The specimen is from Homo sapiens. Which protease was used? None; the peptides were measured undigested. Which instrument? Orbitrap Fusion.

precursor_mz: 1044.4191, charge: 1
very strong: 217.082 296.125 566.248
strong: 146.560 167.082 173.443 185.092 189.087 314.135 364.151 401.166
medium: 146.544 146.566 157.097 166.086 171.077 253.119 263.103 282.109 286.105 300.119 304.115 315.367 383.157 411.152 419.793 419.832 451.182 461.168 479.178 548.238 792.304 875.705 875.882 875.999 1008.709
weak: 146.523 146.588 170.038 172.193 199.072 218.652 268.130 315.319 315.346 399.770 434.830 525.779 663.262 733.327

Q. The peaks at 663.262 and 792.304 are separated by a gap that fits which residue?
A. Gap: 129.042 | Match: glutamate (E) | Residue mass: 129.043

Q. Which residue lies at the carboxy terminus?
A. Phenylalanine, written F.

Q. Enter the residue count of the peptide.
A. Peptide length = 9 residues.

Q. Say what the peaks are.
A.
ion	m/z
y1	166.09
a2	189.09
b2	217.08
y2	253.12
int DPS-H2O	282.11
int SES-H2O	286.11
int PSE-H2O	296.13
int DPS	300.12
int SES	304.12
int PSE	314.14
b3	364.15
int PSES	401.17
y4-H2O	451.18
b4-H2O	461.17
b4	479.18
y5-H2O	548.24
y5	566.25
b6	663.26
b7	792.30

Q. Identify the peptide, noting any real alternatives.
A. SEFDPSESF
Estimated confidence: secure, 99%

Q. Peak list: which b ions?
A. b2, b3, b4, b6 and b7.